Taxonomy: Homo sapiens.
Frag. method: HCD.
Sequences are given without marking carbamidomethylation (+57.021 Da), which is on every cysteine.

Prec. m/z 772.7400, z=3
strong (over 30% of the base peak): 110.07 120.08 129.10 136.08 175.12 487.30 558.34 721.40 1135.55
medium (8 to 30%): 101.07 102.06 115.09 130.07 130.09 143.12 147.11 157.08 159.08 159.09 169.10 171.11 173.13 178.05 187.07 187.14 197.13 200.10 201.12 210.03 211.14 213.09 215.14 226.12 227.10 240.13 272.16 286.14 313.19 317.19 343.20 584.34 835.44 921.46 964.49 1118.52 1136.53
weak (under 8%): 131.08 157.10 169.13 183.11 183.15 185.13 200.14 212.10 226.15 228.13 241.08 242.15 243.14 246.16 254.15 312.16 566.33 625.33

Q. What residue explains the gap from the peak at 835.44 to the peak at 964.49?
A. Delta = 129.05; match: glutamate (E) (residue mass 129.04).

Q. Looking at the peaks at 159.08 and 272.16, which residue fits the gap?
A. Peak-to-peak difference 113.08; matches leucine or isoleucine (L/I), residue mass 113.08.

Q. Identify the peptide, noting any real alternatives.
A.
* SAIAQLLGEVAQGNENYAGIAAR - 0.99

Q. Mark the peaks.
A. 101.07 = Imm-Q; 102.06 = Imm-E; 131.08 = a2; 136.08 = Imm-Y; 159.08 = b2; 175.12 = y1; 242.15 = internal-AGI; 246.16 = y2; 254.15 = b3-H2O; 272.16 = b3; 286.14 = internal-GEV; 313.19 = internal-IAQ; 317.19 = y3; 343.20 = b4; 487.30 = y5; 558.34 = y6; 566.33 = b6-H2O; 584.34 = b6; 721.40 = y7; 835.44 = y8; 964.49 = y9; 1118.52 = y11-NH3; 1135.55 = y11

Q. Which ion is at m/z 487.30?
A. The peak at m/z 487.30 comes from y5, that is, the last 5 residues (GIAAR), charge 1+.

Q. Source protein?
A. Talin-1 (TLN1, Q9Y490), residues 1100 to 1122.

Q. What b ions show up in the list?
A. b2, b3, b4 and b6.

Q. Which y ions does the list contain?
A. y1, y2, y3, y5, y6, y7, y8, y9 and y11.